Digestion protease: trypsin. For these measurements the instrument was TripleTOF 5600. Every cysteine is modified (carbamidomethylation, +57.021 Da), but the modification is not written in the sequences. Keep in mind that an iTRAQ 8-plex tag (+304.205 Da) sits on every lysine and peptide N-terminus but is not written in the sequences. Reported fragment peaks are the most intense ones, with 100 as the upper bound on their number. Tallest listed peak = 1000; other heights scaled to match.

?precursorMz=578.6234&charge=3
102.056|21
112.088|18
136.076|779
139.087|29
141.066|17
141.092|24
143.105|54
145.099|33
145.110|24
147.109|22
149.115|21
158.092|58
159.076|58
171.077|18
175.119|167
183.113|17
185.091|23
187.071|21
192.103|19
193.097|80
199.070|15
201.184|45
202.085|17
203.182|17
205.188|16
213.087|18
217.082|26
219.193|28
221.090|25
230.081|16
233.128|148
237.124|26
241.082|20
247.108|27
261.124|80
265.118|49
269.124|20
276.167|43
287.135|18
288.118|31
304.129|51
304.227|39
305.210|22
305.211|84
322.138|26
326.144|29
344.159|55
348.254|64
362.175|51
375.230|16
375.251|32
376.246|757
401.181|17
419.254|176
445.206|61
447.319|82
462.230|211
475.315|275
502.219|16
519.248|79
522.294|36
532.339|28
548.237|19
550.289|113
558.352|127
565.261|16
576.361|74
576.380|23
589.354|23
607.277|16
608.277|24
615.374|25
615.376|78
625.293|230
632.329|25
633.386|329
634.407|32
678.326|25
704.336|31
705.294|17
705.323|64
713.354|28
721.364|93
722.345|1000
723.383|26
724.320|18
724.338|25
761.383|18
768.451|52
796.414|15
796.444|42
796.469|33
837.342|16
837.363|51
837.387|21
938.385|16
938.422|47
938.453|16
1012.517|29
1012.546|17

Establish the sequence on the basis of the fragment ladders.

Converting the precursor at m/z 578.6234 (3+) to neutral mass gives 1732.848 Da.

y series, C-terminal end first, starting from the mass of water plus a proton (19.018):
y1 175.119: +156.101 = R
y ion 462.230: +287.111 = a gap, perhaps T + W
y ion 625.293: +163.063 = Y
y ion 722.345: +97.052 = P
y ion 837.363: +115.018 = D
y ion 938.422: +101.059 = T
The last y ion falls 795.43 short of MH+, which corresponds to a stretch that the mass alone does not identify

b-ion series, N-terminus onward, starting at 1.007 (a proton):
b1 376.246: +375.239 = A with the terminal +304.21
b2 475.315: +99.069 = V
b3 576.361: +101.046 = T
b4 633.386: +57.025 = G
b5 796.444: +163.058 = Y
b7 1012.517: +216.073 = a gap, perhaps D + T, or E + S

Sequence with mass gaps: AVTGYTDPY<287.111>R.

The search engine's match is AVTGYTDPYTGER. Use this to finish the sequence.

- TGE: calculated 287.112, observed 287.111
The peptide's calculated mass is 1732.857 Da.

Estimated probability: 0.99
Ions assigned: 112.088 R-NH3 immonium, 136.076 Y immonium, 141.066 internal-TG-H2O, 158.092 y1-NH3, 159.076 internal-TG, 175.119 y1, 185.091 internal-DP-CO, 187.071 internal-GE, 193.097 internal-GY-CO, 199.070 internal-TD-H2O, 213.087 internal-DP, 217.082 internal-TD, 221.090 internal-GY, 233.128 internal-PY-CO, 237.124 internal-YT-CO, 247.108 internal-YT-H2O, 261.124 internal-PY, 265.118 internal-YT, 287.135 y2-NH3, 288.118 internal-TGE, 304.129 internal-TGY-H2O, 305.211 cleaved tag, 322.138 internal-TGY, 344.159 y3-NH3, 348.254 a1, 376.246 b1, 445.206 y4-NH3, 447.319 a2, 462.230 y4, 475.315 b2, 548.237 internal-PYTGE, 558.352 b3-H2O, 576.361 b3, 607.277 y5-H2O, 608.277 y5-NH3, 615.376 b4-H2O, 625.293 y5, 633.386 b4, 704.336 y6-H2O, 705.323 y6-NH3, 722.345 y6, 768.451 a5, 796.444 b5, 837.363 y7, 938.422 y8, 1012.517 b7